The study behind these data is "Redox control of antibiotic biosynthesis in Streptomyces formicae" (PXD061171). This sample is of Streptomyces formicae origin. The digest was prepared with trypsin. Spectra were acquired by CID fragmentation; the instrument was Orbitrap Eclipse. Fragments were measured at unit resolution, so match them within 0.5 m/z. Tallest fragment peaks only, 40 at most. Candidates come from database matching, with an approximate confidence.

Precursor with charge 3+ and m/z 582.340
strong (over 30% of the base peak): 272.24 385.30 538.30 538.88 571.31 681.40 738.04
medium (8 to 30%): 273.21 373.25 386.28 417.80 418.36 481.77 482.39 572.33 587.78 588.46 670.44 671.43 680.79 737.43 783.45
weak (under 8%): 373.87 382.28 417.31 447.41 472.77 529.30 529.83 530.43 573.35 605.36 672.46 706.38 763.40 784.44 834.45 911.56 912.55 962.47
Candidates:
1. [TMTpro]-AASATGAQLVWIPR	very strong, 99%
PTMs: a TMTpro tag on the N-terminus
Explained intensity: 52%
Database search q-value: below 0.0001
Assignments: y2 at 272.24 | y3 at 385.30 | y4 at 571.31 | y5 at 670.44 | y6 at 783.45 | y7 at 911.56 | b2 at 447.41 | b4 at 605.36 | b5 at 706.38 | b6 at 763.40 | b7 at 834.45 | b7^2 at 417.80 | b8 at 962.47 | b8^2 at 481.77 | b9^2 at 538.30 | b10^2 at 587.78 | b11^2 at 680.79 | b12^2 at 737.43 | b8-H2O^2 at 472.77 | b9-H2O^2 at 529.30 | y3+i at 386.28 | y4+i at 572.33